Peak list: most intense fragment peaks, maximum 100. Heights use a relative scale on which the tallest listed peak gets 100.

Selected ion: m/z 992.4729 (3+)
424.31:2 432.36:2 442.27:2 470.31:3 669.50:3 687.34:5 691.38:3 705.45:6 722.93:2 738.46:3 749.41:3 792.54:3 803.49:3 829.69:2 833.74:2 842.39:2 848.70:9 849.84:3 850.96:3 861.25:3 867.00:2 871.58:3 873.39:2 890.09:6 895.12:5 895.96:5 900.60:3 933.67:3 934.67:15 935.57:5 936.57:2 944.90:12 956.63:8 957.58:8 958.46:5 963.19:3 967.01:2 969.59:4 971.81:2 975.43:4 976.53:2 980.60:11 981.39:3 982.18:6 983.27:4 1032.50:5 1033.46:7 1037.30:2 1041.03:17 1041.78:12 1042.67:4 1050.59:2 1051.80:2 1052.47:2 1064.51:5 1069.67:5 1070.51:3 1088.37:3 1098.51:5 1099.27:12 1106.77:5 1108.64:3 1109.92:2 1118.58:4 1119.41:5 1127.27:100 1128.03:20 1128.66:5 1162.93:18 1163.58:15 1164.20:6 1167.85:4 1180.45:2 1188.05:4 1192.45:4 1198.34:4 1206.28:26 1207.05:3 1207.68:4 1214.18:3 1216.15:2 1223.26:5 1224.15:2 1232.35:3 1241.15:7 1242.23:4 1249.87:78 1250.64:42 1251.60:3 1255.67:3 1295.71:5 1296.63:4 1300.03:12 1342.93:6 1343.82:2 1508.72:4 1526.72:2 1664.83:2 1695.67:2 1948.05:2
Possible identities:
1) SGFSVSSAGDVNGDGLDDLIIGAHSANNTGK: 90%
Mods: none
Share of listed intensity explained: 43%
Cleavages seen: 11 of 30
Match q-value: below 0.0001
Measured neutral mass: 2974.397 Da
Peak assignments:
ion	m/z
y7	691.38
y17 2+	848.70
y19 2+	934.67
b20-H2O 2+ or y29 3+	944.90
y21 2+	1041.03
y11	1069.67
y11 isotope	1070.51
y22 2+	1098.51
b12	1108.64
y23 2+	1127.27
y24 2+	1162.93
y25 2+	1206.28
y26 2+	1249.87
y13	1295.71
y13 isotope	1296.63

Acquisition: The study's record names Bathymodiolus thermophilus and Bathymodiolus azoricus. Conditions of this sample: material: gill tissue. Digest: trypsin. Fragment masses are of low resolution, good to about 0.5 m/z.